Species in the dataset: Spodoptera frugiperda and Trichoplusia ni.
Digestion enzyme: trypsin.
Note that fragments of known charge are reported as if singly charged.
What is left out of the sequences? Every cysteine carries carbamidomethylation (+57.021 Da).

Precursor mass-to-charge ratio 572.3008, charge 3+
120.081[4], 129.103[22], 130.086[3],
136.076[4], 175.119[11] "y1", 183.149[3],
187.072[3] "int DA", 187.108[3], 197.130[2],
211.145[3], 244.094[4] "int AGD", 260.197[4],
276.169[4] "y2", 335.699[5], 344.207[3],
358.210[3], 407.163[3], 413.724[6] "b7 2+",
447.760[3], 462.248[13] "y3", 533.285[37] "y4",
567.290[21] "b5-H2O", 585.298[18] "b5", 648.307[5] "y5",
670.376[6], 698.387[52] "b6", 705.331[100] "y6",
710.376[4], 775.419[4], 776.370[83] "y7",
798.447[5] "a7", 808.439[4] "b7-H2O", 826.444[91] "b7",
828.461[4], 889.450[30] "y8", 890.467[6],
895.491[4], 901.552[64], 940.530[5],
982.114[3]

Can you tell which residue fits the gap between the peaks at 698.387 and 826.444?
A gap of 128.057 fits glutamine (Q), residue mass 128.059.

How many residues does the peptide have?
15 residues.

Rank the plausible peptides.
ELRDALQLAGDAWTR
How sure: 99%

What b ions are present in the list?
b5, b6 and b7.

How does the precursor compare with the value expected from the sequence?
The m/z calculates to 572.3006, so the error is +0.4 ppm.

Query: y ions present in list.
y1, y2, y3, y4, y5, y6, y7 and y8.

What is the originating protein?
Cullin-2 (LOC113502276, A0A7E5WGP3, Trichoplusia ni), residues 647 to 661 (other genes whose proteins hold it: 1).